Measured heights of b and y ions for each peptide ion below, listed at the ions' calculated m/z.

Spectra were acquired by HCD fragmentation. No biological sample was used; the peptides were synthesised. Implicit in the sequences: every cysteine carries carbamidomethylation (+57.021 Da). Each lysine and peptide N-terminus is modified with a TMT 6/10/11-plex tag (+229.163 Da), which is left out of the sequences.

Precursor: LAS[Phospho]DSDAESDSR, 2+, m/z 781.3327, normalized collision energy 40
<pre>
(175.119 300) = y1
(262.151 999) = y2
(343.254 210) = b1
(377.178 20) = y3
(414.291 90) = b2
(464.210 90) = y4
(593.253 20) = y5
(664.290 230) = y6
(866.349 150) = y8
(981.376 20) = y9
</pre>

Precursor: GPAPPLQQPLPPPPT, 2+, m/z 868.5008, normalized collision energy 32
<pre>
(120.066 10) = y1
(217.118 130) = y2
(314.171 529) = y3
(411.224 360) = y4
(455.282 160) = b3
(508.277 999) = y5
(552.334 30) = b4
(762.471 100) = b6
(890.530 160) = b7
(1018.588 280) = b8
(1115.641 70) = b9
(1228.725 440) = b10
(1325.778 20) = b11
</pre>

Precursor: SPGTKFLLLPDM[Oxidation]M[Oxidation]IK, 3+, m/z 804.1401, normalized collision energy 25
<pre>
(317.202 72) = b1
(376.276 60) = y1
(465.295 12) = b5²⁺
(489.360 12) = y2
(498.259 265) = y6²⁺
(538.829 24) = b6²⁺
(554.801 60) = y7²⁺
(595.371 96) = b7²⁺
(636.395 12) = y3
(651.913 241) = b8²⁺
(708.455 999) = b9²⁺
(814.495 156) = b11²⁺
(888.013 24) = b12²⁺
(898.458 12) = y5
(961.530 24) = b13²⁺
(995.510 349) = y6
(1018.072 36) = b14²⁺
(1047.609 72) = y14²⁺
(1108.594 60) = y7
(1221.678 24) = y8
(1302.819 24) = b8
(1415.903 84) = b9
</pre>

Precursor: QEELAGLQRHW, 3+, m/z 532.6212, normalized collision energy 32
<pre>
(205.097 120) = y1
(342.156 50) = y2
(358.229 80) = b1
(370.204 40) = y5²⁺
(398.714 110) = y6²⁺
(434.233 100) = y7²⁺
(487.271 270) = b2
(490.775 30) = y8²⁺
(498.257 90) = y3
(616.314 999) = b3
(626.316 350) = y4
(627.854 320) = b9²⁺
(696.383 320) = b10²⁺
(729.398 539) = b4
(739.400 110) = y5
(796.421 689) = y6
(800.435 130) = b5
(857.457 330) = b6
(867.458 430) = y7
(970.541 30) = b7
(980.542 40) = y8
</pre>

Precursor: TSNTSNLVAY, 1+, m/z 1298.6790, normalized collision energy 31
<pre>
(331.218 80) = b1
(418.250 70) = b2
(532.293 150) = b3
(633.341 190) = b4
(720.373 210) = b5
(834.415 899) = b6
(947.500 999) = b7
(1046.568 749) = b8
(1117.605 310) = b9
</pre>

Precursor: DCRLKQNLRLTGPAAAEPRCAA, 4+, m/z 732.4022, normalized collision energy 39
<pre>
(161.092 40) = y2
(321.123 70) = y3
(345.197 430) = b1
(477.224 20) = y4
(505.228 30) = b2
(548.324 60) = b9³⁺
(566.339 20) = b5²⁺
(574.277 999) = y5
(630.368 30) = b6²⁺
(671.059 60) = b13³⁺
(687.390 50) = b7²⁺
(694.738 100) = b14³⁺
(718.417 180) = b15³⁺
(742.096 140) = b16³⁺
(774.356 110) = y7
(785.111 230) = b17³⁺
(817.462 30) = b18³⁺
(845.393 140) = y8
(861.470 130) = y21³⁺
(916.431 100) = y9
(1006.085 40) = b13²⁺
(1013.483 70) = y10
(1070.505 60) = y11
(1077.123 40) = b15²⁺
(1171.552 50) = y12
</pre>